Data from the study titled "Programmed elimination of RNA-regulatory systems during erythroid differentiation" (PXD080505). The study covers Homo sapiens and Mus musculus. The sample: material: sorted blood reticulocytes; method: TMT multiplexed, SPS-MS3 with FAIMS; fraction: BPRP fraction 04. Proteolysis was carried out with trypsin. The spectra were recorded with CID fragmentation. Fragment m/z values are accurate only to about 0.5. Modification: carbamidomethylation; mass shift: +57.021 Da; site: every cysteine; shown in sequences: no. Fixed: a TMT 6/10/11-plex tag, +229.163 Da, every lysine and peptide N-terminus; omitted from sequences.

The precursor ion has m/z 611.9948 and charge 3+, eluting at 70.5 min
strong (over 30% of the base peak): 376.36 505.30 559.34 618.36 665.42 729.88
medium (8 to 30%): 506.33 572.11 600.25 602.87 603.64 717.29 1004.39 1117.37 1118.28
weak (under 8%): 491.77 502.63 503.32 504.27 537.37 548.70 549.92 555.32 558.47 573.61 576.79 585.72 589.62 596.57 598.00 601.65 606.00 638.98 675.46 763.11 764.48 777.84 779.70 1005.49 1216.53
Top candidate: YMDSYDIVLEK
Est. probability: 0.99
Mass error: -0.6 ppm; Share of listed intensity explained: 75%; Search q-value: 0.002; Measured neutral mass: 1832.963 Da; Residues whose order the peaks leave open: Y1-S4, Y5-D6
Explained peaks: {"y1+": 376.36, "b6++": 502.63, "y2+": 505.30, "y2+ iso1": 506.33, "y7++": 555.32, "b7++": 559.34, "y3+": 618.36, "b9++": 665.42, "y4+": 717.29, "b10++": 729.88, "b6+": 1004.39, "b6+ iso1": 1005.49, "b7+": 1117.37, "b7+ iso1": 1118.28, "b8+": 1216.53}